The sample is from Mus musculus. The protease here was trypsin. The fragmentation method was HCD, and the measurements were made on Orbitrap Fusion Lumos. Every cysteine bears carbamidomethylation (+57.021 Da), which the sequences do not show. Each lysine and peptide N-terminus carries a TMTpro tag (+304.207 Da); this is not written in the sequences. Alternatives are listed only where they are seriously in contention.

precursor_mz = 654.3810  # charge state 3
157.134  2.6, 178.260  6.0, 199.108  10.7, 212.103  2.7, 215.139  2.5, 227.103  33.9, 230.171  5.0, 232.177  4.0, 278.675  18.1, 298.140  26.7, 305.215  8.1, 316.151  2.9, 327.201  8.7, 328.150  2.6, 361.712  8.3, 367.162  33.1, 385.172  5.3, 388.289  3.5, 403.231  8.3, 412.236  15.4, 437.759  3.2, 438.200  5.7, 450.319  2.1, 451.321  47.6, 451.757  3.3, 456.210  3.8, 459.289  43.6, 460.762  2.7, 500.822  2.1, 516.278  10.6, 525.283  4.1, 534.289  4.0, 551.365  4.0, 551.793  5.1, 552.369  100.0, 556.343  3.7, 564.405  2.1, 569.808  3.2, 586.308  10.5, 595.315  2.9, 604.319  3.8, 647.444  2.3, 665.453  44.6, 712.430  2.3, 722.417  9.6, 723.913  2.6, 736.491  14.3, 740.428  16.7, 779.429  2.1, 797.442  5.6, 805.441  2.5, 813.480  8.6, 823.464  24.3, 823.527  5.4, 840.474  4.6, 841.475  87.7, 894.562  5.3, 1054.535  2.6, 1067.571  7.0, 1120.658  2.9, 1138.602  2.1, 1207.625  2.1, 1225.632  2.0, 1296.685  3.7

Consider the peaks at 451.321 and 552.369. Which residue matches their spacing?
The interval measures 101.048 and matches threonine (T), residue mass 101.048.

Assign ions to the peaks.
y_1 at 451.321, y_2 at 552.369, y_3 at 665.453, y_4 at 736.491, y_5 at 823.527, y_6 at 894.562, y_8 at 1120.658, b_2 at 459.289, b_3 at 556.343, b_5 at 740.428, b_6 at 841.475, b_8 at 1067.571, b_9 at 1138.602, b_10 at 1225.632, b_11 at 1296.685, y_3-H2O at 647.444, b_5-H2O at 722.417, b_6-H2O at 823.464, b_10-H2O at 1207.625, a_5 at 712.430, a_6 at 813.480, int TP at 199.108, int IT at 215.139, int PE at 227.103, int PEA at 298.140, int TPE at 328.150, int PEAS at 385.172, int PEASA at 456.210, tag ion at 305.215

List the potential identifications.
PGPPSTPEASAITK
Certainty: 99%
Alternatives: none found